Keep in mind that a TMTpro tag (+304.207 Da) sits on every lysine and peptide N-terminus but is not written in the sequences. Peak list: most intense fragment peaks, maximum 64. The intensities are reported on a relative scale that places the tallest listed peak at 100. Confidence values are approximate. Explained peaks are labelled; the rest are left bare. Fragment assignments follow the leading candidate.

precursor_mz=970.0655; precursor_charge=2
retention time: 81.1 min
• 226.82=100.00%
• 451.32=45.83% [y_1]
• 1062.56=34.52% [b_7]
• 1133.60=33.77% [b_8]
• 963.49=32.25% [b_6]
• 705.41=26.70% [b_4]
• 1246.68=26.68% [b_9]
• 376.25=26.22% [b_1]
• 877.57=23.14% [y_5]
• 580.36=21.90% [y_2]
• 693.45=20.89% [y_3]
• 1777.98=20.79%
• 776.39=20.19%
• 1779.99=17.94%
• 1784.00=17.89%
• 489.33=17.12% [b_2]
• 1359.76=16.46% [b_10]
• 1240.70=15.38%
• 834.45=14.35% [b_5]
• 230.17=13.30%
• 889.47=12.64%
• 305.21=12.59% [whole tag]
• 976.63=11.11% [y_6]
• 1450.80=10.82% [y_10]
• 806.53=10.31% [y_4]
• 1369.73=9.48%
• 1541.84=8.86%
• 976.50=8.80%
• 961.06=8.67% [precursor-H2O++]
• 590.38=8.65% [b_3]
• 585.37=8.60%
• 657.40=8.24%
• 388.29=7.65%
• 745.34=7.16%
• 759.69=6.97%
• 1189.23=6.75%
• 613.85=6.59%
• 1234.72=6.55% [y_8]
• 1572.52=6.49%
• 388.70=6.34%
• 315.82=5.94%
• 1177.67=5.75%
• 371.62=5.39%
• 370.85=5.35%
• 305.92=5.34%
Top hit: ALTDEEVALLEK
How sure: 99%
Also possible: none
Formula: C74[13C]14H149N15[15N]4O28 | Error: -0.3 ppm | Intensity explained: 55% | Backbone bonds with an ion: 11 of 11 | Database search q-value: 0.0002 | Observed mass: 1938.116 Da | Order not shown by the fragments: none

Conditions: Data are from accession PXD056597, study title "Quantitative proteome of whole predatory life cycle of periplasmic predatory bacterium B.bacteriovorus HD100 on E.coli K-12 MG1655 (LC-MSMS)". The analysed material came from Bdellovibrio bacteriovorus HD100. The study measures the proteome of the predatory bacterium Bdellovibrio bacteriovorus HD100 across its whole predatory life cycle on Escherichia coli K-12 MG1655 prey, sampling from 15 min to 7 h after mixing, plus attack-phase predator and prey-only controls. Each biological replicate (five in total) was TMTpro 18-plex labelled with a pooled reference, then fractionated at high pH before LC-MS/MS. Sample conditions: strain: HD100 and K-12 MG1655; material: cell pellet; genotype: wild type; medium: Ca/HEPES buffer. The peptides come from proteins digested with trypsin. Instrument for these spectra: Orbitrap Fusion Lumos.